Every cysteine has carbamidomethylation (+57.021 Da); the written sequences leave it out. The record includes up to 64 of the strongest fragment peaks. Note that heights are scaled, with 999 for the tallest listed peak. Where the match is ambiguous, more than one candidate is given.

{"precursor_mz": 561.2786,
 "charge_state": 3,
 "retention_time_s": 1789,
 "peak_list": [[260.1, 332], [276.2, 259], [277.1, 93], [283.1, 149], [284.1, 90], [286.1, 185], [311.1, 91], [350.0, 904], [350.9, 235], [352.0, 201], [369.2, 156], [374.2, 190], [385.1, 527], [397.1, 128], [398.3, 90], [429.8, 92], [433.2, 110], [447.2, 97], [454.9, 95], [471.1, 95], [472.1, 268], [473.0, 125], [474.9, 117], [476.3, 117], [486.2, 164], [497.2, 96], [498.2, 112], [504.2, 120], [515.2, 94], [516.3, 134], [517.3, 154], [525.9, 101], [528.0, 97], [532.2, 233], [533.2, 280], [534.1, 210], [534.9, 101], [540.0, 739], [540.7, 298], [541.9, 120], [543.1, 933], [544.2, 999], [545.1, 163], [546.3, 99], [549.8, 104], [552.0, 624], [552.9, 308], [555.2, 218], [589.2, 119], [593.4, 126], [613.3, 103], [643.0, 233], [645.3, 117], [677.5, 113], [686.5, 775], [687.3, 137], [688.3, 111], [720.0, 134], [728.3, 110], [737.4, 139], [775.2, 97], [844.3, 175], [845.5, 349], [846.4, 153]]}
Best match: M[Oxidation]YSVDRVSDDIPIR, 0.99
Modified residues: oxidation on M1
Chemical formula: C71H116N20O25S
Intensity explained: 15%
Species: Homo sapiens
Observed mass: 1680.814 Da
Assignments: y3 (385.1), y4 (498.2), y5 (613.3), y6 (728.3), y11^2 (643.0), y12^2 (686.5), b2 (311.1), b4 (497.2), a2 (283.1)

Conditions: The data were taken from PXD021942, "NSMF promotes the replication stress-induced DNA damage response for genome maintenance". The analysed material came from Homo sapiens. Recorded for this sample: strain: HEK293T; material: cell lysate; extract: FLAG-M2 immunoprecipitation, in-gel digest. Cleavage enzyme: trypsin. Spectra were recorded on Orbitrap Fusion Lumos using CID fragmentation. Expect fragment mass errors of up to 0.5 m/z.